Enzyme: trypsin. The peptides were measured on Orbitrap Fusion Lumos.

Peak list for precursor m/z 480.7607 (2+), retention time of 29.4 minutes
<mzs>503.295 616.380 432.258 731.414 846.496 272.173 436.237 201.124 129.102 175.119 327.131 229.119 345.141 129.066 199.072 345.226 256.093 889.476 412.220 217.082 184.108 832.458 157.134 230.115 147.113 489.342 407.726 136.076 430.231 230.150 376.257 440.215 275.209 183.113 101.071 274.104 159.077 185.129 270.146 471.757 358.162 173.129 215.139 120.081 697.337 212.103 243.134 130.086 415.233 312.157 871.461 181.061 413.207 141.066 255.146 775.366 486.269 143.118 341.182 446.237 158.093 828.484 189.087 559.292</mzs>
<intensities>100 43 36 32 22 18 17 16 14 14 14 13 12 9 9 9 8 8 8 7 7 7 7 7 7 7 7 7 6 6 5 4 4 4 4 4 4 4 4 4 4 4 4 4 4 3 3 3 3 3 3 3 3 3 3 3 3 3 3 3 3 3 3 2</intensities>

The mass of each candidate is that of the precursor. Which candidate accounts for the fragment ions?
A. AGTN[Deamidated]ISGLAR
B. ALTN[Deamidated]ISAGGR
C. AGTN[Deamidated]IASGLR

The answer is C, AGTN[Deamidated]IASGLR.

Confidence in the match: very high, 99%
Fragment matches:
m/z 175.119: y1
m/z 345.226: y3
m/z 432.258: y4
m/z 503.295: y5
m/z 616.380: y6
m/z 731.414: y7
m/z 832.458: y8
m/z 889.476: y9
m/z 129.066: b2
m/z 230.115: b3
m/z 345.141: b4
m/z 158.093: y1-NH3
m/z 415.233: y4-NH3
m/z 486.269: y5-NH3
m/z 407.726: y8-H2O 2+
m/z 871.461: y9-H2O
m/z 436.237: y9-H2O 2+
m/z 212.103: b3-H2O
m/z 327.131: b4-H2O
m/z 440.215: b5-H2O
m/z 101.071: a2
m/z 471.757: prec-H2O 2+
m/z 141.066: internal-GT-H2O
m/z 157.134: internal-IA-CO
m/z 159.077: internal-GT
m/z 185.129: internal-IA
m/z 189.087: internal-TN[Deamidated]-CO
m/z 199.072: internal-TN[Deamidated]-H2O
m/z 201.124: internal-N[Deamidated]I-CO
m/z 217.082: internal-TN[Deamidated]
m/z 229.119: internal-N[Deamidated]I
m/z 256.093: internal-GTN[Deamidated]-H2O
m/z 274.104: internal-GTN[Deamidated]